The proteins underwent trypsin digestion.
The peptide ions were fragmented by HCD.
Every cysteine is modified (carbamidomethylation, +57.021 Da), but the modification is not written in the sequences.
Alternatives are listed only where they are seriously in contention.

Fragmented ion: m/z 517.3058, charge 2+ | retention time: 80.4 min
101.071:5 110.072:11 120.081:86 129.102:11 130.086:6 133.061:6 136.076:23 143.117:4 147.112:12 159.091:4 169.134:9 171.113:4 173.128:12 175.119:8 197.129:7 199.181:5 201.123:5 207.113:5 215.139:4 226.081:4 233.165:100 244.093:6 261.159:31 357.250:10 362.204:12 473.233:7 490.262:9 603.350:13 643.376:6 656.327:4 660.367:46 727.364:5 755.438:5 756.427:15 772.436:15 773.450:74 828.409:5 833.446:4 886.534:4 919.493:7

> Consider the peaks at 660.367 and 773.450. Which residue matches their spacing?
They sit 113.083 apart, and that matches leucine or isoleucine (L/I) (residue mass 113.084).

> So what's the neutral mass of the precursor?
By the relation M = (m/z − 1.00728) × 2, M is 1032.597 Da.

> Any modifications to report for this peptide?
The answer is no.

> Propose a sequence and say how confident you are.
FIIGLQNTK
Assignment confidence: 0.99

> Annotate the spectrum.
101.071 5 Q immonium
110.072 11 n/a
120.081 86 F immonium
129.102 11 y1-18
130.086 6 y1-17
133.061 6 n/a
136.076 23 n/a
143.117 4 internal-IG-28
147.112 12 y1
159.091 4 n/a
169.134 9 n/a
171.113 4 internal-IG
173.128 12 n/a
175.119 8 n/a
197.129 7 n/a
199.181 5 n/a
201.123 5 n/a
207.113 5 n/a
215.139 4 n/a
226.081 4 n/a
233.165 100 a2
244.093 6 n/a
261.159 31 b2
357.250 10 n/a
362.204 12 y3
473.233 7 y4-17
490.262 9 y4
603.350 13 y5
643.376 6 n/a
656.327 4 n/a
660.367 46 y6
727.364 5 n/a
755.438 5 y7-18
756.427 15 y7-17
772.436 15 n/a
773.450 74 y7
828.409 5 n/a
833.446 4 n/a
886.534 4 y8
919.493 7 n/a

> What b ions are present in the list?
b2.

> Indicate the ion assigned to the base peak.
m/z 233.165 is a2: the first 2 residues (FI), charge 1+, minus CO.